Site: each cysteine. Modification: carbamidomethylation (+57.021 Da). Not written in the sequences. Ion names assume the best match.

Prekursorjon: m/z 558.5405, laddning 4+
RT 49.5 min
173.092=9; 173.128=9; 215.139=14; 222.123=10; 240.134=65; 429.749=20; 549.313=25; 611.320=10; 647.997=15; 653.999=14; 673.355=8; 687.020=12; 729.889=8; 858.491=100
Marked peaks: 858.491 = y7 | 429.749 = y7²⁺ | 215.139 = b2 +TI
What it could be:
1. TIQQCCENILLNAAWLKR [low, 60%]
Neutral mass: 2230.133 Da

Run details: Organism: Homo sapiens. Recorded for this sample: strain: MiaPaCa-2; material: cell lysate immunoprecipitate; treatment: control (complete DMEM); time: 24 h; extract: anti-GFP immunoprecipitation (GFP-Trap). Proteolytic enzyme: trypsin. For these measurements the instrument was Q Exactive Plus and fragmentation was done by HCD.